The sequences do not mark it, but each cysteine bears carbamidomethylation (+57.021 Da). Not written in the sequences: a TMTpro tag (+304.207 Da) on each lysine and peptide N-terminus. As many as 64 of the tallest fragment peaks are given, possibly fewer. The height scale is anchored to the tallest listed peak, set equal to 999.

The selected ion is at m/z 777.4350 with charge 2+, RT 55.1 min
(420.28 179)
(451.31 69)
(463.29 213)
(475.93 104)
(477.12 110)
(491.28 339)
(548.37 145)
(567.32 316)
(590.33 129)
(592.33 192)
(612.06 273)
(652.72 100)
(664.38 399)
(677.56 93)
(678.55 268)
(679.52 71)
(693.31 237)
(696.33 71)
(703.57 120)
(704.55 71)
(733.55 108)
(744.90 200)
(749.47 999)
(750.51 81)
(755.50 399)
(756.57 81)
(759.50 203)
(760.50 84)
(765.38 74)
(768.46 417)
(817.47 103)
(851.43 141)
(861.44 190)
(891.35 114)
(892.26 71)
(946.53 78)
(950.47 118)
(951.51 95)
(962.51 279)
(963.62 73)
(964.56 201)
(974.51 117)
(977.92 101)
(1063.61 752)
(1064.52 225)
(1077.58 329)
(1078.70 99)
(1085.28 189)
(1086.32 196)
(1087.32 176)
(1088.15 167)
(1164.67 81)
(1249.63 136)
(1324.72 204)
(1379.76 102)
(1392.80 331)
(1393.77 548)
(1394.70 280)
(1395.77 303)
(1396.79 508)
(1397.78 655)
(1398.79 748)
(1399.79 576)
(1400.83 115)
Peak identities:
477.12 → y4
590.33 → y5 +I
861.44 → y8 +GTI
962.51 → y9 +T
1063.61 → y10 +T
491.28 → b1 +W
592.33 → b2 +T
693.31 → b3 +T
851.43 → b5 +GT
964.56 → b6 +I
1077.58 → b7 +I
1164.67 → b8 +S
1379.76 → b10 +SQ
946.53 → b6-H2O
463.29 → a1
768.46 → prec-H2O 2+
963.62 → y9 isotope
1064.52 → y10 isotope
1078.70 → b7 isotope
Possible peptides: {"WTTGTIISSQR": "99%"}
Modified residues: only the fixed ones
Formula: C62[13C]7H113N17[15N]2O21
Calculated monoisotopic mass: 1552.8534 Da
Mass error: +1.3 ppm
Backbone bonds with an ion: 8 of 10
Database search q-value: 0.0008
Protein's organism: Homo sapiens
Neutral mass: 1552.855 Da
Order not fixed by the main ion series: G4-T5, S9-Q10

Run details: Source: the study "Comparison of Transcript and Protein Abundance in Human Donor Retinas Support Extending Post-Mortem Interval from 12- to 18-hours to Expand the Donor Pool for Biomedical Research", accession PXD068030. The sample derives from Homo sapiens. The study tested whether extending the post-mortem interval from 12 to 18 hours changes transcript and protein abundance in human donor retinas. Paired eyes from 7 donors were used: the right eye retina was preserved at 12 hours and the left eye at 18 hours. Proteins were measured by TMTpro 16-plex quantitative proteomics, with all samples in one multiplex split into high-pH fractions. The sample: material: retina (macular punch inferior to fovea); mixed in multiplex: post-mortem interval 12 h and 18 h, 7 donors; fraction: high pH fraction 30% acetonitrile. Proteolysis: trypsin. Recorded with CID fragmentation (instrument: Orbitrap Eclipse). Expect fragment mass errors of up to 0.5 m/z.